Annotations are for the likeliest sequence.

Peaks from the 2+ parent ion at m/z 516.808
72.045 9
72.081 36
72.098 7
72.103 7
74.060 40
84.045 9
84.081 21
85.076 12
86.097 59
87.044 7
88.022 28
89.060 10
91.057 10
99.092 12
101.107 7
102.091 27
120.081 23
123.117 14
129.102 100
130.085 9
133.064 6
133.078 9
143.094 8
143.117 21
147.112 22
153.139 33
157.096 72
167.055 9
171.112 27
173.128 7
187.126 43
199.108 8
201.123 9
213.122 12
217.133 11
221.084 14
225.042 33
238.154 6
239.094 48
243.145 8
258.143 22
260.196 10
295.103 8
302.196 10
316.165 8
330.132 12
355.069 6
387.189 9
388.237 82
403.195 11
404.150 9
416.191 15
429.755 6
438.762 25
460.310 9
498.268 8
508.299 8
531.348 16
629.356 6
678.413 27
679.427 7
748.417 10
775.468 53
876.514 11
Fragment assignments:
129.102	a2
388.237	y7^2
157.096	b2
86.097	imm. L/I
775.468	y7
74.060	imm. T
72.081	imm. V
171.112	int(TP-CO)
678.413	y6
438.762	y8^2
120.081	imm. F
258.143	b3
147.112	y1
84.081	imm. K-NH3
531.348	y5
403.195	int(PFAS)
876.514	y8
260.196	y2
130.085	y1-NH3
460.310	y4
201.123	int(VT)
316.165	int(PFA)
199.108	int(TP)
173.128	int(VT-CO)
101.107	imm. K
429.755	y8-H2O^2
First choice: GVTPFASILK (prob. 0.99)
Modified residues: none | Elemental formula: C49H81N11O13 | Intensity explained: 58% | Backbone bonds with an ion: 7 of 9 | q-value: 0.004 | Precursor neutral mass: 1031.601 Da

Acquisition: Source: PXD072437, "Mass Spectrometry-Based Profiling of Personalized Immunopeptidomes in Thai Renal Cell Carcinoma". Species of origin: Homo sapiens. Experimental condition: material: kidney tumour tissue; clinical group: renal cell carcinoma; extract: HLA class I immunopeptides (W6/32 immunoprecipitation); fraction: 6. Undigested sample; no protease applied. Measurements were performed with Q Exactive HF as the instrument.